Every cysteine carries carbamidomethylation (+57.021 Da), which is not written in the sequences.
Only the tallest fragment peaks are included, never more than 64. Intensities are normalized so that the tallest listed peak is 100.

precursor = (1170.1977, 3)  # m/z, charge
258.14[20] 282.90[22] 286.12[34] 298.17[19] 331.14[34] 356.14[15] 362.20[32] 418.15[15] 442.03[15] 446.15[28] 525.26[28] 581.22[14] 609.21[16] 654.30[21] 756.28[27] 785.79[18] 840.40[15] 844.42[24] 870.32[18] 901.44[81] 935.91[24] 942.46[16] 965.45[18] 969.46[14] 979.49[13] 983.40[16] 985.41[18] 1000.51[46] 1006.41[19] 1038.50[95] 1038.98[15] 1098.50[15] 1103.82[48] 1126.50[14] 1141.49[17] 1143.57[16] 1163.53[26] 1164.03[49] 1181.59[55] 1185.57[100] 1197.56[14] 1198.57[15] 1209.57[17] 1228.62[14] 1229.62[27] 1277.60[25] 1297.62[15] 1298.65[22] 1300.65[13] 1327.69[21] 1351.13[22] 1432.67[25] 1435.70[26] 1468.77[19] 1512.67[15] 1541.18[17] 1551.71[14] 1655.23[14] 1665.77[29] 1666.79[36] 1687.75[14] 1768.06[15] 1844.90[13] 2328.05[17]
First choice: SLPMGCYFNIYSFGSGYEHIFPTSVEYSQK (confidence 90%)
Modified residues: only the fixed ones
Calculated monoisotopic mass: 3507.5792 Da
Mass error: -2.2 ppm
Intensity explained: 35%
Bonds covered: 10 of 29
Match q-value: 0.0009
Species: Sparus aurata
Assigned peaks:
362.20 → y3
525.26 → y4
654.30 → y5
840.40 → y7
1038.50 → y9
1185.57 → y10
1298.65 → y11
1435.70 → y12
1163.53 → y20²⁺
298.17 → b3
258.14 → y2-NH3
286.12 → internal PMG
446.15 → internal PMGC
609.21 → internal PMGCY
756.28 → internal PMGCYF
1164.03 → y20²⁺+i

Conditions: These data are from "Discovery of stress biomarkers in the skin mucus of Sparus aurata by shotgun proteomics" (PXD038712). The specimen is from Sparus aurata. Conditions of this sample: material: skin mucus; treatment: hypoxia. Digestion of the proteins employed trypsin. Acquisition instrument: Q Exactive.